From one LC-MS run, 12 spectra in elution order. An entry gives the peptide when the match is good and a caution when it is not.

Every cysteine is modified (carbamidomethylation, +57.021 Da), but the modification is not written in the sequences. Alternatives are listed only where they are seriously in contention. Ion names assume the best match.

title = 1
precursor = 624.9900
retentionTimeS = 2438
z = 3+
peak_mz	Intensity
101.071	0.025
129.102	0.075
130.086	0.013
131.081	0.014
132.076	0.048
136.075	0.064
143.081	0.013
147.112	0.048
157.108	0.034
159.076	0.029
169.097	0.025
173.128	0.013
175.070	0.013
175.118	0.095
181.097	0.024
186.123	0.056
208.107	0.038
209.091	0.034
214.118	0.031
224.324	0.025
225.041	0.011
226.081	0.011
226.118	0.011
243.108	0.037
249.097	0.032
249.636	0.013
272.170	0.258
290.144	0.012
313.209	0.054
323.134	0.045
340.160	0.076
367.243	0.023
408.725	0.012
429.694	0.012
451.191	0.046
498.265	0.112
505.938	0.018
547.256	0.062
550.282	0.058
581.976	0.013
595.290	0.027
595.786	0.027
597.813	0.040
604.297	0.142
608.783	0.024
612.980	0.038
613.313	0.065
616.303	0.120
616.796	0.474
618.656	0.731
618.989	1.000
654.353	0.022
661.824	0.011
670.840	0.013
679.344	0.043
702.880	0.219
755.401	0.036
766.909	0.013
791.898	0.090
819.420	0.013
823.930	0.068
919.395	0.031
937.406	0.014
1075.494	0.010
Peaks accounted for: 175.118 y1 +R | 272.170 y2 +P | 498.265 y4 +PE | 249.636 y4^2 | 755.401 y6 +KE | 597.813 y10^2 | 654.353 y11^2 +L | 702.880 y12^2 +P | 766.909 y13^2 +Q | 823.930 y14^2 +N | 581.976 y15^3 +P | 226.118 b2 +QP | 340.160 b3 +N | 157.108 y1-H2O | 208.107 b2-H2O | 209.091 b2-NH3 | 323.134 b3-NH3 | 451.191 b4-NH3 | 547.256 b5-H2O | 408.725 b7-H2O^2 | 550.282 b10-H2O^2 | 679.344 b12-NH3^2 | 791.898 b14-H2O^2 | 101.071 a1 | 618.656 prec-H2O^3 | 618.989 prec-NH3^3 | 169.097 internal PA | 243.108 internal NQ | 367.243 internal PLR
Top candidate: QPNQPLRPADKEPEPR isolated at M+1
How sure: good, 85%
Next best: something else (speculative, 15%)

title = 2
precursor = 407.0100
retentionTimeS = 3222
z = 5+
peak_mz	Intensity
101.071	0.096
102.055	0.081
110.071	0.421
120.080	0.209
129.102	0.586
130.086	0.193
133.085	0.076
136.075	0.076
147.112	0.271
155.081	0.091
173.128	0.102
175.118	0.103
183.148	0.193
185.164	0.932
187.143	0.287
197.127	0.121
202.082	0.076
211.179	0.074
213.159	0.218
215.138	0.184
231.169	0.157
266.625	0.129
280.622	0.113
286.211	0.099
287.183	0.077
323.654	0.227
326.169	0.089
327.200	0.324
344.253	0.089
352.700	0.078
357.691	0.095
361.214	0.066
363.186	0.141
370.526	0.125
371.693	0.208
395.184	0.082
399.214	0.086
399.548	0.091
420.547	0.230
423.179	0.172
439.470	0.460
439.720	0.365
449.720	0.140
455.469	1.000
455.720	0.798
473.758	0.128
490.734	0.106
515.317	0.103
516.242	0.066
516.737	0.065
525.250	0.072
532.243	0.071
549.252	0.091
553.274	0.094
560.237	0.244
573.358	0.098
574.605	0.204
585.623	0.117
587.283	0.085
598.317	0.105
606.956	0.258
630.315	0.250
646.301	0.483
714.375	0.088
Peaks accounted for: 147.112 y1 +K | 363.186 y3 +SE | 549.252 y5 +AD | 646.301 y6 +P | 323.654 y6^2 | 525.250 y9^2 +QM[+15.9949]K | 630.315 y11^2 +PI | 420.547 y11^3 | 574.605 y15^3 | 606.956 y16^3 +P | 213.159 b2 +VL | 129.102 y1-H2O | 130.086 y1-NH3 | 516.242 y9-H2O^2 | 516.737 y9-NH3^2 | 598.317 y11-CH4SO^2 | 185.164 a2 | 423.179 internal PGMH | 560.237 internal PGMHH | 101.071 imm Q | 102.055 imm E | 110.071 imm H
Top candidate: VLPGMHHPIQM[+15.9949]KPADSEK
How sure: good, 90%

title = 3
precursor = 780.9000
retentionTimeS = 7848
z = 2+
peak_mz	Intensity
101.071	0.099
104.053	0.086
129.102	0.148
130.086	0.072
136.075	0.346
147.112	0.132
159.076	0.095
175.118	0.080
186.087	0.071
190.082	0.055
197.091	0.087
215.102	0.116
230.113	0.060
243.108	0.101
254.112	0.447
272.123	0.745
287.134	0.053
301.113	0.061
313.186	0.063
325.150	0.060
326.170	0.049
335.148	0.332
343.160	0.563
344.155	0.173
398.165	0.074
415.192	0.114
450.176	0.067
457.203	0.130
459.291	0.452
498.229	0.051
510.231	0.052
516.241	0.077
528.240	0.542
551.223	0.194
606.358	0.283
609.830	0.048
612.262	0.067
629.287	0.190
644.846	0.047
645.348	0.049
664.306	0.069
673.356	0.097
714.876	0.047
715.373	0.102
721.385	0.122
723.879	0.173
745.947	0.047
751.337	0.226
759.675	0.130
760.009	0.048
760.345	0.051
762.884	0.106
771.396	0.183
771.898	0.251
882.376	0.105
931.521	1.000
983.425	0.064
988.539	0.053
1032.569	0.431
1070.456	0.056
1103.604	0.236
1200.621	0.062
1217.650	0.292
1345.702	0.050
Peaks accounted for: 147.112 y1 +K | 459.291 y4 +PSK | 606.358 y5 +F | 721.385 y6 +D | 931.521 y8 +PL | 1032.569 y9 +T | 1103.604 y10 +A | 1217.650 y11 +N | 644.846 y12^2 +A | 1345.702 y13 +G | 673.356 y13^2 | 723.879 y14^2 +T | 344.155 b4 | 129.102 y1-H2O | 130.086 y1-NH3 | 1200.621 y11-NH3 | 714.876 y14-H2O^2 | 715.373 y14-NH3^2 | 771.898 prec-H2O^2 | 230.113 internal TGA | 243.108 internal GAN | 287.134 internal NAT | 313.186 internal PSK | 326.170 internal PLD | 645.348 y12^2 iso1
Top candidate: [+43.0058]-ATGANATPLDFPSKK
How sure: firm, 99%

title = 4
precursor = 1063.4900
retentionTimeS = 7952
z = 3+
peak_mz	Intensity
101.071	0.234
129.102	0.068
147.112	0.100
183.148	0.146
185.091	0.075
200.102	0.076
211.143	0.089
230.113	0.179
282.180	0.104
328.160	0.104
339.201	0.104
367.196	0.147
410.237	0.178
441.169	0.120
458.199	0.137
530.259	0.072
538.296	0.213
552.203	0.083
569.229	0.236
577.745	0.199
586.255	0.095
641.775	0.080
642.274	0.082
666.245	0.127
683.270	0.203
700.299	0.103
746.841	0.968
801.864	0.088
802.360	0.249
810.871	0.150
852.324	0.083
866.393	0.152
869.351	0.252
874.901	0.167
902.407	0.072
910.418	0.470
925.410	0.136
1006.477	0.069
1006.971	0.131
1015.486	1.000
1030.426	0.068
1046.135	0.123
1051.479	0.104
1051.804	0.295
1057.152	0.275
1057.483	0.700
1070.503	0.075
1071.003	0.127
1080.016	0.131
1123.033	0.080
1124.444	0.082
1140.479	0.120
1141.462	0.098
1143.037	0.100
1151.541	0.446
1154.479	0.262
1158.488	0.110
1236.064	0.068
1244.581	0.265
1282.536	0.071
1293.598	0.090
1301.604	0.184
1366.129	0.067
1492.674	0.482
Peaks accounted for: 147.112 y1 +K | 367.196 y3 +GY | 530.259 y4 +Y | 925.410 y8 | 1154.479 y11 +GGD | 577.745 y11^2 | 1282.536 y12 +Q | 641.775 y12^2 | 1492.674 y14 +PL | 746.841 y14^2 | 810.871 y15^2 +Q | 874.901 y16^2 +Q | 910.418 y17^2 +A | 1015.486 y19^2 +PI | 1123.033 y21^2 +SQ | 1151.541 y22^2 +G | 1244.581 y23^2 +W | 1301.604 y24^2 +N | 230.113 b2 +QT | 458.199 b4 +NN | 586.255 b5 +Q | 700.299 b6 +N | 1030.426 b9 +WGS | 1158.488 b10 +Q | 129.102 y1-H2O | 801.864 y15-H2O^2 | 802.360 y15-NH3^2 | 866.393 y16-NH3^2 | 1006.477 y19-H2O^2 | 1006.971 y19-NH3^2 | 1070.503 y20-H2O^2 | 1071.003 y20-NH3^2 | 1143.037 y22-NH3^2 | 1236.064 y23-NH3^2 | 441.169 b4-NH3 | 569.229 b5-NH3 | 683.270 b6-NH3 | 869.351 b7-NH3 | 1140.479 b10-H2O | 1141.462 b10-NH3 | 101.071 a1 | 1057.152 prec-H2O^3 | 1057.483 prec-NH3^3 | 183.148 internal PI-CO | 200.102 internal AQ | 211.143 internal PI | 282.180 internal PIA | 328.160 internal AQQ | 339.201 internal QPI | 410.237 internal QPIA | 538.296 internal PIAQQ | 642.274 y12^2 iso1
Top candidate: QTNNQNWGSQPIAQQPLQGGDHSGNYGYK isolated at M+1
How sure: good, 90%

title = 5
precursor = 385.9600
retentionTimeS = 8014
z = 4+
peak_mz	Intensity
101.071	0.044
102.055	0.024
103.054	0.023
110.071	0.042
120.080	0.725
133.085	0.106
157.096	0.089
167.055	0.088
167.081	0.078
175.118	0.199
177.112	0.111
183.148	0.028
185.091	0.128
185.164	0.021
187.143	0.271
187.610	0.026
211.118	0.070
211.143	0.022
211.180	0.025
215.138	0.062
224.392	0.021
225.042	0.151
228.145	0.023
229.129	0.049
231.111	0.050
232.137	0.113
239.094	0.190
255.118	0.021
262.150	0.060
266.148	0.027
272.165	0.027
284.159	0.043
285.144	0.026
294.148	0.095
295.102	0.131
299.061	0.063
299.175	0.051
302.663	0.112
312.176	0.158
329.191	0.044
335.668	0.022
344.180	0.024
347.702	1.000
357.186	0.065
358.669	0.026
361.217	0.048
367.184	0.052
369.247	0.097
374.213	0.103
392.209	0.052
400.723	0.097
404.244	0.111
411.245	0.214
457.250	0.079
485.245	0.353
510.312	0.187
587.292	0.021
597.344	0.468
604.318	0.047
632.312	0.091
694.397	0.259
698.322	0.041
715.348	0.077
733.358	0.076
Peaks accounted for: 175.118 y1 +R | 312.176 y2 +H | 411.245 y3 +V | 510.312 y4 +V | 597.344 y5 +S | 299.175 y5^2 | 694.397 y6 +P | 347.702 y6^2 | 232.137 y6^3 | 404.244 y7^2 +L | 228.145 b2 +AR | 357.186 b3 +E | 485.245 b4 +Q | 632.312 b5 +F | 733.358 b6 +T | 367.184 b6^2 | 211.118 b2-NH3 | 715.348 b6-H2O | 358.669 b6-NH3^2 | 329.191 a3 | 457.250 a4 | 604.318 a5 | 157.096 internal PS-CO | 167.081 internal PS-H2O | 183.148 internal LP-CO | 185.091 internal PS | 187.143 internal TL-CO | 211.143 internal LP | 215.138 internal TL | 266.148 internal PSV-H2O | 284.159 internal PSV | 101.071 imm Q | 102.055 imm E | 110.071 imm H | 120.080 imm F
Top candidate: AREQFTLPSVVHR isolated at M+1
How sure: good, 90%

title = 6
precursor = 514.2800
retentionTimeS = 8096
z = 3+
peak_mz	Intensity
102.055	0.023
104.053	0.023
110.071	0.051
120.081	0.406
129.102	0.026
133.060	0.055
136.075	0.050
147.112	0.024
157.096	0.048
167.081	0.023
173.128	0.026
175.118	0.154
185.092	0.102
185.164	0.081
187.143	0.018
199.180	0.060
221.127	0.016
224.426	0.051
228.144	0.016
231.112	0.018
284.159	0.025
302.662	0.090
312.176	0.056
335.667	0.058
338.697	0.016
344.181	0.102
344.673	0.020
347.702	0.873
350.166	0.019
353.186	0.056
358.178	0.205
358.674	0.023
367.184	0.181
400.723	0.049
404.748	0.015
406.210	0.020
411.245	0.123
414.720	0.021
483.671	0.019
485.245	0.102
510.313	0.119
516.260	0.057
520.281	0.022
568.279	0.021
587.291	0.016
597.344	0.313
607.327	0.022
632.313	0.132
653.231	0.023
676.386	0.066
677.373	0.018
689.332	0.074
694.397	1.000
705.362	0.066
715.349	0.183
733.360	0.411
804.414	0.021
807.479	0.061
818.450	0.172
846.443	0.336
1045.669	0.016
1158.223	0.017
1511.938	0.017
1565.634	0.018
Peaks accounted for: 175.118 y1 +R | 312.176 y2 +H | 411.245 y3 +V | 510.313 y4 +V | 597.344 y5 +S | 694.397 y6 +P | 347.702 y6^2 | 807.479 y7 +L | 228.144 b2 +AR | 485.245 b4 +EQ | 632.313 b5 +F | 733.360 b6 +T | 367.184 b6^2 | 846.443 b7 +L | 676.386 y6-H2O | 677.373 y6-NH3 | 338.697 y6-H2O^2 | 715.349 b6-H2O | 358.178 b6-H2O^2 | 358.674 b6-NH3^2 | 414.720 b7-H2O^2 | 705.362 a6 | 818.450 a7 | 157.096 internal PS-CO | 167.081 internal PS-H2O | 185.092 internal PS | 284.159 internal PSV | 102.055 imm E | 110.071 imm H | 120.081 imm F
Top candidate: AREQFTLPSVVHR isolated at M+1
How sure: good, 90%

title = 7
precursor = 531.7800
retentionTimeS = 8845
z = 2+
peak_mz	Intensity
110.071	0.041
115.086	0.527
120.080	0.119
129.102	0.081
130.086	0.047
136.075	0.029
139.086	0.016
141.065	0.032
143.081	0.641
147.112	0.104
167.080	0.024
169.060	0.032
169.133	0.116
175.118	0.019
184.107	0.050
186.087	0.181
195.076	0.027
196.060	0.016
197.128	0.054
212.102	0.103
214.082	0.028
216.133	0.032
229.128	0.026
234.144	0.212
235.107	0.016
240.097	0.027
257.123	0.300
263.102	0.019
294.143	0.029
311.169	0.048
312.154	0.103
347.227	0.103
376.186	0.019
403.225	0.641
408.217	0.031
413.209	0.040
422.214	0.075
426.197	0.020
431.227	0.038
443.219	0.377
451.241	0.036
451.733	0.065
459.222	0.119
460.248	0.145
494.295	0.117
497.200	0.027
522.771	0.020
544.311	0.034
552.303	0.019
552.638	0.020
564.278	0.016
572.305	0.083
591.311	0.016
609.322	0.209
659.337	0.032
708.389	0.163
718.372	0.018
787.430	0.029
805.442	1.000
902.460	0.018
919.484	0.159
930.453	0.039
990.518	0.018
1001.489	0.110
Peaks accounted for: 147.112 y1 +K | 234.144 y2 +S | 347.227 y3 +L | 494.295 y4 +F | 609.322 y5 +D | 708.389 y6 +V | 805.442 y7 +P | 403.225 y7^2 | 919.484 y8 +N | 460.248 y8^2 | 990.518 y9 +A | 143.081 b2 +AA | 257.123 b3 +N | 129.102 y1-H2O | 130.086 y1-NH3 | 216.133 y2-H2O | 591.311 y5-H2O | 787.430 y7-H2O | 902.460 y8-NH3 | 451.241 y8-H2O^2 | 451.733 y8-NH3^2 | 240.097 b3-NH3 | 115.086 a2 | 229.128 a3 | 522.771 prec-NH3^2 | 169.133 internal PV-CO | 184.107 internal NP-CO | 186.087 internal AN | 197.128 internal PV | 212.102 internal NP | 235.107 internal DF-CO | 263.102 internal DF | 311.169 internal NPV | 312.154 internal PVD | 376.186 internal DFL | 426.197 internal NPVD | 459.222 internal PVDF | 572.305 internal PVDFL | 659.337 internal PVDFLS | 120.080 imm F
Top candidate: AANPVDFLSK isolated at M+1
How sure: good, 90%

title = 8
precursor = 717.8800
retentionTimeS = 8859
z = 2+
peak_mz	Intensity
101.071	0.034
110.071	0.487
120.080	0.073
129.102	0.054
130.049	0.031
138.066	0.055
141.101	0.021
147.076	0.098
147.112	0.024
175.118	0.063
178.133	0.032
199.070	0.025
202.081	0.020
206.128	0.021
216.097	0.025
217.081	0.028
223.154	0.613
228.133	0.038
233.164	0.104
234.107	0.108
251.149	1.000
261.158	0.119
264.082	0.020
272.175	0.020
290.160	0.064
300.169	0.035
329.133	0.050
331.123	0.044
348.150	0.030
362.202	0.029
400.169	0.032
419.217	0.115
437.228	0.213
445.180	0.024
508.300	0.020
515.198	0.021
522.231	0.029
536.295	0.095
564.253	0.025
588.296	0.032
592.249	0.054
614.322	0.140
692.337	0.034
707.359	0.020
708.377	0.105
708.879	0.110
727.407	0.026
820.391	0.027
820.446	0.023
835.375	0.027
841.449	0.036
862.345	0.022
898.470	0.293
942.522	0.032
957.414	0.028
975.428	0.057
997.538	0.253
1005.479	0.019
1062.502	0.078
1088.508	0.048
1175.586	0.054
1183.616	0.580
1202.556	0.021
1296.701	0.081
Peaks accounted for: 175.118 y1 +R | 614.322 y5 | 727.407 y6 +L | 841.449 y7 +N | 898.470 y8 +G | 997.538 y9 +V | 1183.616 y10 +W | 1296.701 y11 +L | 251.149 b2 +HL | 437.228 b3 +W | 536.295 b4 +V | 707.359 b6 +GN | 820.446 b7 +L | 419.217 b3-H2O | 223.154 a2 | 508.300 a4 | 708.377 prec-H2O^2 | 228.133 internal NL | 272.175 internal LW-CO | 300.169 internal LW | 110.071 imm H | 708.879 prec-H2O^2 iso1
Top candidate: HLWVGNLPENVR isolated at M+1
How sure: good, 90%

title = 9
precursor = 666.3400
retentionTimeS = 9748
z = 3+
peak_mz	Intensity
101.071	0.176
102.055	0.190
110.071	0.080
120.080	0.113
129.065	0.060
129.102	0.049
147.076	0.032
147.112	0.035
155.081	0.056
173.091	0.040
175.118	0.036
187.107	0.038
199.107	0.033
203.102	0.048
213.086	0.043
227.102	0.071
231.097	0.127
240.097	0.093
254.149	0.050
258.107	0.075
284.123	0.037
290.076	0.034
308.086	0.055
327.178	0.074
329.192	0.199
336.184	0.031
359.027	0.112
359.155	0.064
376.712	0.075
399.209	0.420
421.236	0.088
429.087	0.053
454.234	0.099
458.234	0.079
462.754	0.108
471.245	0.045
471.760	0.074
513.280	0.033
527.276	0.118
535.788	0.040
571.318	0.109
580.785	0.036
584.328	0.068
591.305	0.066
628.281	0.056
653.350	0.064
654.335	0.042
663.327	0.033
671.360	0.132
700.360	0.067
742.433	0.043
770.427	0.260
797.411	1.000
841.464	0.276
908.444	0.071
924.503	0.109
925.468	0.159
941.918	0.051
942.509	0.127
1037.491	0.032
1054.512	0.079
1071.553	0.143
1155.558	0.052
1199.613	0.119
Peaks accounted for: 175.118 y1 +R | 329.192 y3 +GP | 458.234 y4 +E | 571.318 y5 +L | 700.360 y6 +E | 797.411 y7 +P | 399.209 y7^2 | 925.468 y8 +Q | 1054.512 y9 +E | 1155.558 y10 +T | 471.245 b3 +RWQ | 584.328 b4 +L | 671.360 b5 +S | 336.184 b5^2 | 770.427 b6 +V | 841.464 b7 +A | 421.236 b7^2 | 942.509 b8 +T | 471.760 b8^2 | 1071.553 b9 +E | 1199.613 b10 +Q | 908.444 y8-NH3 | 454.234 y8-H2O^2 | 1037.491 y9-NH3 | 653.350 b5-H2O | 654.335 b5-NH3 | 327.178 b5-H2O^2 | 376.712 b6-H2O^2 | 924.503 b8-H2O | 462.754 b8-H2O^2 | 527.276 b9-H2O^2 | 591.305 b10-H2O^2 | 742.433 a6 | 155.081 internal GP | 173.091 internal AT | 187.107 internal SV | 199.107 internal PE-CO | 203.102 internal TE-CO | 213.086 internal TE-H2O | 227.102 internal PE | 231.097 internal TE | 240.097 internal EQ-H2O | 258.107 internal EQ | 284.123 internal EGP | 359.155 internal TEQ | 101.071 imm Q | 102.055 imm E
Top candidate: RWQLSVATEQPELEGPR isolated at M+1
How sure: good, 90%

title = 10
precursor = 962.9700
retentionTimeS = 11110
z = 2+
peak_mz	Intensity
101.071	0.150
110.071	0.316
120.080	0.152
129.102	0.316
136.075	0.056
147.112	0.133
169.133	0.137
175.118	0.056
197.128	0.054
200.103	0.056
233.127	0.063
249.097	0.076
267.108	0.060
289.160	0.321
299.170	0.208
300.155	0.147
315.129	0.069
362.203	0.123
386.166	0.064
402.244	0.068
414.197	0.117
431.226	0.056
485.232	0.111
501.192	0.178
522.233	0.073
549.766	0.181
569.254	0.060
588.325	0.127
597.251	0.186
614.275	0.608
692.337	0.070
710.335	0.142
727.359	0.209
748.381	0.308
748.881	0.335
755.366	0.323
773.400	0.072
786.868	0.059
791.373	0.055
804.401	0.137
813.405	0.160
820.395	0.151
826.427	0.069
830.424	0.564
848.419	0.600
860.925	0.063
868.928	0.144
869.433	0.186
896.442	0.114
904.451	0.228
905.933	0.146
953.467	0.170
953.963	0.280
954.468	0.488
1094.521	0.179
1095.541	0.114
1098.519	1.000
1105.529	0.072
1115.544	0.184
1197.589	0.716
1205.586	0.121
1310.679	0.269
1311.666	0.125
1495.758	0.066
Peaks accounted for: 175.118 y1 +R | 289.160 y3 +GG | 402.244 y4 +L | 588.325 y5 +W | 773.400 y7 +GQ | 830.424 y8 +G | 1098.519 y10 +HM | 549.766 y10^2 | 1197.589 y11 +V | 1310.679 y12 +I | 1495.758 y14 +NA | 748.381 y14^2 | 848.419 y16^2 +AE | 905.933 y17^2 +D | 300.155 b3 +LDA | 614.275 b6 +ENA | 727.359 b7 +I | 826.427 b8 +V | 1094.521 b10 +HM | 813.405 y8-NH3 | 597.251 b6-NH3 | 710.335 b7-NH3 | 953.467 prec-H2O^2 | 953.963 prec-NH3^2 | 299.170 internal NAI | 315.129 internal AEN | 386.166 internal AENA | 101.071 imm Q | 110.071 imm H | 748.881 y14^2 iso1 | 954.468 prec-NH3^2 iso1
Top candidate: LDAENAIVHMGGQWLGGR isolated at M+1
How sure: good, 90%

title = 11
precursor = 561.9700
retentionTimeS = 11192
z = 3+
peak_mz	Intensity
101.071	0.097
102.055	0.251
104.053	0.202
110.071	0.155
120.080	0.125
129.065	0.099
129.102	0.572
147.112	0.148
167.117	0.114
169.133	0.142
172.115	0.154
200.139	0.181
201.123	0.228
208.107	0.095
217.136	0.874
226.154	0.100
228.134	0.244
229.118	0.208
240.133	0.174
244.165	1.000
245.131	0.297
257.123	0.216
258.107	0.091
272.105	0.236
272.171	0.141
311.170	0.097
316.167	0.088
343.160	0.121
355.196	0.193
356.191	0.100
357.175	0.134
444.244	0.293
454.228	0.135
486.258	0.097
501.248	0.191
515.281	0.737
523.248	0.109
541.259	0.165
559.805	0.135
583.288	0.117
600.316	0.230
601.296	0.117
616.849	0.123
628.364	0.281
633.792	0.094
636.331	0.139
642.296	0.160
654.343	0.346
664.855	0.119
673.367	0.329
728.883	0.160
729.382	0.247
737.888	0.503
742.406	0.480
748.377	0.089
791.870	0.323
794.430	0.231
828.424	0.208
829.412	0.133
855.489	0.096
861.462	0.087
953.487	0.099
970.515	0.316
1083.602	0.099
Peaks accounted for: 147.112 y1 +K | 244.165 y2 +P | 444.244 y4 +AE | 515.281 y5 +A | 628.364 y6 +L | 742.406 y7 +N | 855.489 y8 +I | 970.515 y9 +D | 1083.602 y10 +L | 245.131 b2 +MI | 316.167 b3 +A | 501.248 b5 +GQ | 600.316 b6 +V | 828.424 b8 +LD | 129.102 y1-H2O | 226.154 y2-H2O | 355.196 y3-H2O | 953.487 y9-NH3 | 583.288 b6-NH3 | 217.136 a2 | 129.065 internal AG | 200.139 internal QV-CO | 201.123 internal LD-CO | 228.134 internal QV | 229.118 internal LD | 257.123 internal AGQ | 343.160 internal DIN | 356.191 internal AGQV | 101.071 imm Q | 102.055 imm E | 104.053 imm M
Top candidate: MIAGQVLDINLAAEPK isolated at M+1
How sure: tentative, 45%
Next best: MIAGQ[+0.9840]VLDINLAAEPK (tentative, 40%)

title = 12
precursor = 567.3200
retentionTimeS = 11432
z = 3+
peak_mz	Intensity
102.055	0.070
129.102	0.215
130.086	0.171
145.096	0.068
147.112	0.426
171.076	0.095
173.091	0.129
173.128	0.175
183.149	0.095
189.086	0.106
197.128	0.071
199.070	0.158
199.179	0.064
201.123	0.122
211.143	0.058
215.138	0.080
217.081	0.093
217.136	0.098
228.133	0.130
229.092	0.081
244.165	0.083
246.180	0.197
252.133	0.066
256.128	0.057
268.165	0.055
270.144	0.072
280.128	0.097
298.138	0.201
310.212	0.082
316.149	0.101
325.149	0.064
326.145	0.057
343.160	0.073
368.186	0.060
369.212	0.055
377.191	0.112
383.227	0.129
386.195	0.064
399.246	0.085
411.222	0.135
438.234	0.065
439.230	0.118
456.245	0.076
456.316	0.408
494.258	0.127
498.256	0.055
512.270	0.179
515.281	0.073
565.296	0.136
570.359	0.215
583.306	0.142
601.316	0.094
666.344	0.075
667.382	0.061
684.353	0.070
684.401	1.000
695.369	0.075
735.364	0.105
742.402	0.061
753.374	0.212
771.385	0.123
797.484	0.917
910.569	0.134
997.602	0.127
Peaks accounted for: 147.112 y1 +K | 246.180 y2 +V | 456.316 y4 +PI | 570.359 y5 +N | 684.401 y6 +N | 797.484 y7 +L | 399.246 y7^2 | 910.569 y8 +I | 997.602 y9 +S | 217.081 b2 +ES | 316.149 b3 +V | 601.316 b6 +LTA | 129.102 y1-H2O | 130.086 y1-NH3 | 199.070 b2-H2O | 298.138 b3-H2O | 411.222 b4-H2O | 512.270 b5-H2O | 583.306 b6-H2O | 684.353 b7-H2O | 771.385 b8-H2O | 102.055 a1 | 189.086 a2 | 145.096 internal TA-CO | 173.091 internal TA | 173.128 internal SI-CO | 183.149 internal PI-CO | 197.128 internal LT-H2O | 201.123 internal SI | 211.143 internal PI | 215.138 internal LT | 228.133 internal LN | 229.092 internal NN | 310.212 internal PIV | 326.145 internal NNP | 439.230 internal LNNP
Top candidate: ESVLTATSILNNPIVK isolated at M+1
How sure: good, 90%

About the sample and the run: Sample: Homo sapiens. Sample conditions: strain: K562; material: nuclei; treatment: UV crosslinking; dose: 0.4 J/cm2 UVC; extract: serial poly(A) RNA interactome capture; method: nanoLC-MS/MS Q Exactive Plus, data-dependent; fraction: strong anion exchange pH 11. Enzyme used for proteolysis: trypsin. Fragmentation = HCD.